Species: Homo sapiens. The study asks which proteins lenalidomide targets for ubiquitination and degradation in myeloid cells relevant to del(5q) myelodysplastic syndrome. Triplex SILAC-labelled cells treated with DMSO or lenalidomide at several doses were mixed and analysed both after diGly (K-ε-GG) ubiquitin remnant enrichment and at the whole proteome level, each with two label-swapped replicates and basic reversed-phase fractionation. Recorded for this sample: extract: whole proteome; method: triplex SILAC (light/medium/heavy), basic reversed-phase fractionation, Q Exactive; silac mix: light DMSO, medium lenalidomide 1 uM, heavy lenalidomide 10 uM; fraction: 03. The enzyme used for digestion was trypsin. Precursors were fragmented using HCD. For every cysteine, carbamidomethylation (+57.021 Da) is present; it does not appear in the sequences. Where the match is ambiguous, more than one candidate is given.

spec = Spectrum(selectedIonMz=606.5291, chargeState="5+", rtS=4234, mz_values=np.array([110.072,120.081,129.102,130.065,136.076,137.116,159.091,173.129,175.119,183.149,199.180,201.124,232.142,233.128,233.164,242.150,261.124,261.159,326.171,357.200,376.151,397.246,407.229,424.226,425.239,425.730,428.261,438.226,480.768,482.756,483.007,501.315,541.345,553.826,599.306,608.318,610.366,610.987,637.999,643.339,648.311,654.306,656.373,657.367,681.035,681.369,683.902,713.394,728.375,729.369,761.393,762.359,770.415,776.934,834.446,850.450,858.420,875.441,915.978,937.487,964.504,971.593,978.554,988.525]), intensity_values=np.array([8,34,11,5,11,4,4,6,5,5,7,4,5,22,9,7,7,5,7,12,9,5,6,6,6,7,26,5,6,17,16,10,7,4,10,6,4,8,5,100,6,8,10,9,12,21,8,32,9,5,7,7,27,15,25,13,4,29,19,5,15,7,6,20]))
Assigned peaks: y16^3+ 643.339, immonium F 120.081, y6 713.394, b7 875.441, y14^2+ 834.446, PY-CO internal 233.128, b11^2+ 681.369, b8 988.525, y15^2+ 915.978, y16^2+ 964.504, y13^2+ 776.934, y7 850.450, y6^2+ 357.200, y17^3+ 681.035, immonium Y 136.076, y4 501.315, PYD internal 376.151, b6 728.375, FI-CO internal 233.164, immonium H 110.072, y11^2+ 683.902, y15^3+ 610.987, y7^2+ 425.730, PY internal 261.124, y8 978.554, y8-H2O^2+ 480.768, FI internal 261.159, y1 175.119, b7^2+ 438.226, y9^2+ 553.826, immonium W 159.091, b7-NH3 858.420, y10^2+ 610.366
Peptide candidates:
1) INKGWEFILPYDGEFIKKHPDVVQR (99%)
Modified residues: none
Calculated monoisotopic mass: 3027.5971 Da
Precursor error: +4.0 ppm
Explained intensity: 66%
Bonds covered: 15 of 24
From protein: DNA-directed RNA polymerase III subunit RPC5 (POLR3E, Q9NVU0)
Protein positions: 394-418